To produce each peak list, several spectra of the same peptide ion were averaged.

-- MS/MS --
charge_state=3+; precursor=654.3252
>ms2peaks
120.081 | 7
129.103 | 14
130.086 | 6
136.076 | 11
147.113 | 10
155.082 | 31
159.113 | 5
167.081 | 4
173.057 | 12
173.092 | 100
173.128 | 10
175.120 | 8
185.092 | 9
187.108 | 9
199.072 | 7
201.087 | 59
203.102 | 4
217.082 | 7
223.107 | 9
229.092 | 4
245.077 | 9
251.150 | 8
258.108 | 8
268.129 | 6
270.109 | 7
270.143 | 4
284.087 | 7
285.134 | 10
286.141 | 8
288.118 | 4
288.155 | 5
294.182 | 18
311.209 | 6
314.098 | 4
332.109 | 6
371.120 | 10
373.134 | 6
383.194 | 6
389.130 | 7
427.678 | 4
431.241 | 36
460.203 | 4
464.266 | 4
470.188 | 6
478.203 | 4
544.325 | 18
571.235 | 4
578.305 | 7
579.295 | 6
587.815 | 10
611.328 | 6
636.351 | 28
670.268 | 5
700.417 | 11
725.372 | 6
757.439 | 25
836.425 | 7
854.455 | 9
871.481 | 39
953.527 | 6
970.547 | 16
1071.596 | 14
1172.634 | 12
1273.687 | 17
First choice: AEGDESVTTTVNGGVIHFK [almost certain, 99%]
PTMs: none
Molecular formula: C84H133N23O31
Theoretical neutral mass: 1959.9538 Da
Annotation:
  120.081 immonium F
  129.103 y1-H2O
  130.086 y1-NH3
  147.113 y1
  159.113 SV-CO internal
  173.057 GD internal
  173.092 a2
  185.092 TT-H2O internal
  187.108 SV internal
  199.072 ES-H2O internal
  201.087 b2
  203.102 TT internal
  217.082 ES internal
  229.092 NGG internal
  245.077 DE internal
  251.150 IH internal
  258.108 b3
  270.143 SVT-H2O internal
  285.134 HF internal
  288.155 SVT internal
  294.182 y2
  314.098 DES-H2O internal
  332.109 DES internal
  373.134 b4
  389.130 GDES internal
  431.241 y3
  544.325 y4
  670.268 b7-H2O
  700.417 y6
  757.439 y7
  854.455 y8-NH3
  871.481 y8
  953.527 y9-NH3
  970.547 y9
  1071.596 y10
  1172.634 y11
  1273.687 y12

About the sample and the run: The sample comes from Escherichia coli. Fragmentation type: HCD.